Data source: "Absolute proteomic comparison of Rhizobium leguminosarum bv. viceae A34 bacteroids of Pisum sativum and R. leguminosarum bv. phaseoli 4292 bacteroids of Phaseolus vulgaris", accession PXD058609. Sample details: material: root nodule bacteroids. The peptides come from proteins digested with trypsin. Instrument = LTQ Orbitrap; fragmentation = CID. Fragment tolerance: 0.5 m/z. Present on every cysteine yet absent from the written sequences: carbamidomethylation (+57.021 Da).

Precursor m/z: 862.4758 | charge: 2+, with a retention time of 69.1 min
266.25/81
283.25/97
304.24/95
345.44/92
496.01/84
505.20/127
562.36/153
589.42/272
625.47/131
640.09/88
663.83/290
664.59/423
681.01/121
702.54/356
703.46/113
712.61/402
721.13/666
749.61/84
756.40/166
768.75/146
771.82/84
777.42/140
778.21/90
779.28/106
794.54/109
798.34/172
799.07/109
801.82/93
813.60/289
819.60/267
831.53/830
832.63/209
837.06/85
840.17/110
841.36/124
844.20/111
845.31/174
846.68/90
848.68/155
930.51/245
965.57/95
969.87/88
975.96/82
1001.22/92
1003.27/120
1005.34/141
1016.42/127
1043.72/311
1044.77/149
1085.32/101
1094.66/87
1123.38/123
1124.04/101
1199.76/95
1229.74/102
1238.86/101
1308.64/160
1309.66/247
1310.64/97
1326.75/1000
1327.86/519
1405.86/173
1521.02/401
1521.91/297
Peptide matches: {"LGLNPGELVELNRDGK": "99%"}
Modified residues: none | Molecular formula: C74H126N22O25 | Calculated monoisotopic mass: 1722.9264 Da | Precursor error: +6.1 ppm | Backbone bonds with an ion: 10 of 15 | Protein: Aldoketomutase (HB770_02435, A0A7G6RHH7) | Position in protein: 90-105 | Organism: Rhizobium leguminosarum
Annotated peaks: b3-H2O = 266.25, y5 = 589.42, y6 = 702.54, y6+i = 703.46, y13^2 = 721.13, b8-NH3 or y14^2 = 777.42, b8 = 794.54, y7 = 831.53, y7+i = 832.63, y8 = 930.51, y9 = 1043.72, y9+i = 1044.77, y11 = 1229.74, y12 = 1326.75, y12+i = 1327.86, b13 = 1405.86, b14 = 1521.02, b14+i = 1521.91